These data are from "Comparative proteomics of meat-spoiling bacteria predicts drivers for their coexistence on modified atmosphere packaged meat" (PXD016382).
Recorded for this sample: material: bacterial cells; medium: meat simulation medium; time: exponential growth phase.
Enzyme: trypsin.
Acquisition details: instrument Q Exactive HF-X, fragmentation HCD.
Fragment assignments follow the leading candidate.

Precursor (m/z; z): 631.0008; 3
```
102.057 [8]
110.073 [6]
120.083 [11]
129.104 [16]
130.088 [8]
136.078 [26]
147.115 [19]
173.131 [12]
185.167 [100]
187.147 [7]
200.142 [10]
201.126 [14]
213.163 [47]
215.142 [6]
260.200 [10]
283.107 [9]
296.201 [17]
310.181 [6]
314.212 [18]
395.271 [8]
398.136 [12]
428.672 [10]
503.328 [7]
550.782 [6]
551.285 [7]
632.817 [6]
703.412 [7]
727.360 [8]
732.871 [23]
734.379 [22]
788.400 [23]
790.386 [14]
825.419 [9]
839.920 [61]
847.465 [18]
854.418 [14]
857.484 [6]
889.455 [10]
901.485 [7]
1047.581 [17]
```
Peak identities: imm E 102.057, y1-H2O 129.104, y1-NH3 130.088, imm Y 136.078, y1 147.115, a2 185.167, b2 213.163, y2 310.181, y12++ 732.871, y13++ 790.386, y14++ 839.920, y7 854.418, y15++ 889.455
Matches:
1) LVVDDRIPEPMQSTYK	probable, 90%
Theoretical neutral mass: 1889.9557 Da | Precursor mass error: +13.1 ppm | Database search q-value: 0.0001 | Protein: histidine kinase (C122C_1499, A0A9Q3SX37) | Protein positions: 92-107 | Observed mass: 1889.981 Da